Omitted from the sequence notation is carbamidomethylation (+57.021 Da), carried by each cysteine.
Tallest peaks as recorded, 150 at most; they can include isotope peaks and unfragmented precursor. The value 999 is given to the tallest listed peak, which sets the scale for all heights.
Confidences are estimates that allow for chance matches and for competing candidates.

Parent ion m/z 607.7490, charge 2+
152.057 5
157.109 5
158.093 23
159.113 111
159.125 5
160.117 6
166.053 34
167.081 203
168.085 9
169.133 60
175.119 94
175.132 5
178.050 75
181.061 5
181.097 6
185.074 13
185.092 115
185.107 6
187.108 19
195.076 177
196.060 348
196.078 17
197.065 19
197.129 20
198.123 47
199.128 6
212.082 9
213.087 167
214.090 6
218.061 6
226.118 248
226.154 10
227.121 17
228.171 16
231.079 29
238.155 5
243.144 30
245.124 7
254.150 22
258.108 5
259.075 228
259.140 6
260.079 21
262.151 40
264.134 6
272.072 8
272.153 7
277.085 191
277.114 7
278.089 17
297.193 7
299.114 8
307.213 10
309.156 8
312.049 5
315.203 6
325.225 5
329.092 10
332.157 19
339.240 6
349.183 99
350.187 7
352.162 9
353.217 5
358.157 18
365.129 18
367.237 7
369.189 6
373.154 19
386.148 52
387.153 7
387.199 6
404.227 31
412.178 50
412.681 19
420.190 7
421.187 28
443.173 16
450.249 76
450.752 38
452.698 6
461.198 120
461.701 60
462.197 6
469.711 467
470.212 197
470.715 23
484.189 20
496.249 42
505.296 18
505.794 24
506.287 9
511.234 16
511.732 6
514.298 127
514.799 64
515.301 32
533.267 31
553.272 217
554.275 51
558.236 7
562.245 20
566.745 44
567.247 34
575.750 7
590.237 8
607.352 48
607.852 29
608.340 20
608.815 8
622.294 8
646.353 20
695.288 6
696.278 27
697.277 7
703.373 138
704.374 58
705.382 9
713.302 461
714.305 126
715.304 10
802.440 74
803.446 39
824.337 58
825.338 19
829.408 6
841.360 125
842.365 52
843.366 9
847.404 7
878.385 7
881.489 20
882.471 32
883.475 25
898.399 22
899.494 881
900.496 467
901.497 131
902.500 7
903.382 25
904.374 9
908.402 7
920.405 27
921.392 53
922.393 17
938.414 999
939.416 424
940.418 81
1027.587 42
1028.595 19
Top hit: EM[Oxidation]PQCGFSSR [very high]
Molecular formula: C48H75N15O18S2 | Calculated mass: 1213.4856 Da | Matched intensity: 55% | Cleavages seen: 8 of 9 | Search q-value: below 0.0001 | Protein's organism: Ruegeria pomeroyi | Precursor neutral mass: 1213.483 Da
Annotation: 175.119 y1, 262.151 y2, 349.183 y3, 496.249 y4, 553.272 y5, 713.302 y6, 841.360 y7, 421.187 y7^2, 938.414 y8, 469.711 y8^2, 277.085 b2, 157.109 y1-18, 158.093 y1-17, 245.124 y2-17, 332.157 y3-17, 695.288 y6-18, 696.278 y6-17, 824.337 y7-17, 412.178 y7-18^2, 920.405 y8-18, 921.392 y8-17, 461.198 y8-17^2, 213.087 b2-64, 259.075 b2-18, 484.189 b4-18, 575.750 precursor-64^2, 198.123 int PQ-28, 218.061 int CG, 226.118 int PQ, 365.129 int CGF, 373.154 int M[Oxidation]PQ, 386.148 int PQC, 443.173 int PQCG, 590.237 int PQCGF, 199.128 int PQ-28 M+1, 214.090 b2-64 M+1, 227.121 int PQ M+1, 260.079 b2-18 M+1, 278.089 b2 M+1, 350.187 y3 M+1, 387.153 int PQC M+1, 412.681 y7-18^2 M+1, 461.701 y8-17^2 M+1, 470.212 y8^2 M+1, 470.715 y8^2 M+2, 554.275 y5 M+1, 697.277 y6-17 M+1, 714.305 y6 M+1, 715.304 y6 M+2, 825.338 y7-17 M+1, 842.365 y7 M+1, 843.366 y7 M+2, 922.393 y8-17 M+1, 939.416 y8 M+1, 940.418 y8 M+2

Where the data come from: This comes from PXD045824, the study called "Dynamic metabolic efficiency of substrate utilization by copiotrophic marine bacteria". Species listed for the study: Alteromonas macleodii and Ruegeria pomeroyi DSS-3. Sample details: strain: DSS-3; material: cells; medium: acetate. Digestion was done with trypsin. The mass spectrometer used for acquisition was Orbitrap Fusion.